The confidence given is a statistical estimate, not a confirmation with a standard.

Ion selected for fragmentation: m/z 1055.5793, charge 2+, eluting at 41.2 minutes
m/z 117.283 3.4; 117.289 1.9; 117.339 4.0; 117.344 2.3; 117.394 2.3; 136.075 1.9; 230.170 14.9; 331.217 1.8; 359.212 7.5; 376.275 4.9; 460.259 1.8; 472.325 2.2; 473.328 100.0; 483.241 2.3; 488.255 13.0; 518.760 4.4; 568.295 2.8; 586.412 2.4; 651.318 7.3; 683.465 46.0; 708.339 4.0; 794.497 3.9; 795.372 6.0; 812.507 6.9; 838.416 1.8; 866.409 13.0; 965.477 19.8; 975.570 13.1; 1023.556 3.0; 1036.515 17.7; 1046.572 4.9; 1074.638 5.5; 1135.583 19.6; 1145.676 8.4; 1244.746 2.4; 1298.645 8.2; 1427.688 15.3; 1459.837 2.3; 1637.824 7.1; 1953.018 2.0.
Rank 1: [+229.1629]-EEYGSAVAVYEPLPK[+229.1629], 99%
Mods: a TMT 6/10/11-plex tag on the N-terminus and a TMT 6/10/11-plex tag on K15 | Elemental formula: C92[13C]8H154N18[15N]2O29 | Calculated mass: 2109.1400 Da | Backbone bonds with an ion: 14 of 14 | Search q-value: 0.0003 | Precursor neutral mass: 2109.144 Da
Fragment matches: 136.08 = imm(Y); 230.17 = intact tag; 331.22 = a1; 359.21 = b1; 376.28 = y1; 460.26 = a2; 473.33 = y2; 488.26 = b2; 586.41 = y3; 651.32 = b3; 683.47 = y4; 708.34 = b4; 794.50 = y5-H2O; 795.37 = b5; 812.51 = y5; 838.42 = a6; 866.41 = b6; 965.48 = b7; 975.57 = y6; 1036.52 = b8; 1046.57 = p-H2O^2+; 1074.64 = y7; 1135.58 = b9; 1145.68 = y8; 1244.75 = y9; 1298.65 = b10; 1427.69 = b11; 1459.84 = y12; 1637.82 = b13

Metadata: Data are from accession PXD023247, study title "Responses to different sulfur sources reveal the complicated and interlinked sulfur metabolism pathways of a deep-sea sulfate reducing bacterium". Taxon: Oceanidesulfovibrio marinus. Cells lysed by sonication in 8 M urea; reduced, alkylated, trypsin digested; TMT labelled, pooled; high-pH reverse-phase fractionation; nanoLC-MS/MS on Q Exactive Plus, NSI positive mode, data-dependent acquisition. Sample conditions: run type: fraction series; strain: CS1; material: cells. Digestion was done with trypsin. Acquisition: HCD on Q Exactive Plus.